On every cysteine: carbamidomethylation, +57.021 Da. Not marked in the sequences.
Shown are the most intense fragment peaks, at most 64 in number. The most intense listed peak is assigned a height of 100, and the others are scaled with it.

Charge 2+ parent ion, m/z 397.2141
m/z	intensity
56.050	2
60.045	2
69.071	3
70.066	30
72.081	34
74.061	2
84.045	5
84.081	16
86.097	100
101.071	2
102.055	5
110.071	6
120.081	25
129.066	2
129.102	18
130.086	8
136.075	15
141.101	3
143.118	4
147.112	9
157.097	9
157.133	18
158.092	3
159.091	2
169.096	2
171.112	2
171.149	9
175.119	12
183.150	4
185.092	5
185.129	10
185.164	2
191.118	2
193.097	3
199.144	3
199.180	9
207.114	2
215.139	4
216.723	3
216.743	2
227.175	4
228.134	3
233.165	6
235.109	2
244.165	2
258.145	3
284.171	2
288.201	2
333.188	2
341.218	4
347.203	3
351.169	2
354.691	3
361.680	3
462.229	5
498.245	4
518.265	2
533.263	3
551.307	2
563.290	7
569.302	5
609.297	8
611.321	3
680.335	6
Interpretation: IAFS(fo)ATR
Estimated probability: 70%
Could also be: other - 30%
Measured neutral mass: 792.414 Da
What each peak is: 175.119: y1, 347.203: y3, 462.229: y4, 609.297: y5, 680.335: y6, 185.129: b2, 518.265: b5, 158.092: y1-17, 157.133: a2, 74.061: immonium T, 86.097: immonium L/I, 120.081: immonium F

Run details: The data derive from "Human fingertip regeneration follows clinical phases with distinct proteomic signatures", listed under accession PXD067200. The analysed material came from Homo sapiens. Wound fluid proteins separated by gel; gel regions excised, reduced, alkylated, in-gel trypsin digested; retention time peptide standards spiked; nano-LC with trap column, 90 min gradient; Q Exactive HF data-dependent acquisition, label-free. Sample details: material: wound fluid; clinical group: fingertip amputation wound; treatment: silicone finger cap. Digest: trypsin. Measured on Q Exactive HF.